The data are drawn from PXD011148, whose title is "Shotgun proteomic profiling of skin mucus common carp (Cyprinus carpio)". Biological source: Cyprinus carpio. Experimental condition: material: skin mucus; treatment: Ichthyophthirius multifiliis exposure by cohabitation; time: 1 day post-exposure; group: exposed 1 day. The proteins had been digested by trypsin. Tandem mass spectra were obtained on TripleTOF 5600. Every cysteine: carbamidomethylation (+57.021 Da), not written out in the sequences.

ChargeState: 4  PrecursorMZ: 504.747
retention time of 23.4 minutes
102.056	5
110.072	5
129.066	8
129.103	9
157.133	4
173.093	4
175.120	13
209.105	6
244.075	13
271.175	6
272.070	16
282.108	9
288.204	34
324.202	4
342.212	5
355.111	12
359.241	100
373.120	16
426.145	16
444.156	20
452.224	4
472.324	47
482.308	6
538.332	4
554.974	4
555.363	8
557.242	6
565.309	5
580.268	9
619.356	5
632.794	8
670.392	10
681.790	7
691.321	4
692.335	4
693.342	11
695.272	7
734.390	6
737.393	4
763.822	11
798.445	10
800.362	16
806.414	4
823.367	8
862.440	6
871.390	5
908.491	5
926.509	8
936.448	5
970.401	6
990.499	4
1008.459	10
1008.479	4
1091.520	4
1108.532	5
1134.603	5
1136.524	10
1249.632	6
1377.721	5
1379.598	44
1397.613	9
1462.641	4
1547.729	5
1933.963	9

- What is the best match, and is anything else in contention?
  {"ECTALKDAHQQDM(+15.99)IALR": "almost certain, 99%"}

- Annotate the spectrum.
  - y3, 359.241
- y4, 472.324
- b12-H2O, 1379.598
- y2, 288.204
- b4-H2O, 444.156
- b3-H2O, 373.120
- b7-H2O, 800.362
- b2-H2O, 272.070
- y1, 175.120
- b13-H2O^2, 763.822
- b10-H2O, 1136.524
- y6-CH4SO, 670.392
- y7-CH4SO, 798.445
- b9-H2O, 1008.459
- b12, 1397.613
- y5-CH4SO, 555.363
- y8-CH4SO, 926.509
- b11-H2O^2, 632.794
- y2-NH3, 271.175
- b5-H2O, 557.242
- internal AH, 209.105
- y6, 734.390
- y7, 862.440
- y11-CH4SO, 1249.632
- b8-H2O, 871.390
- y10-CH4SO, 1134.603
- y3-NH3, 342.212
- H immonium, 110.072
- y12-CH4SO, 1377.721
- a1, 102.056
- y5, 619.356
- internal KDAH, 452.224
- internal TA, 173.093
- y8, 990.499

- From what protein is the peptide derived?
  Keratin, type I cytoskeletal 47 kDa-like (LOC109084359, A0A9Q9ZTI9), residues 264 to 280 (not unique: other genes encoding it, 7).

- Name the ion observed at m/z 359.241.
  m/z 359.241 corresponds to y3, i.e. the last 3 residues (ALR), charge 1+.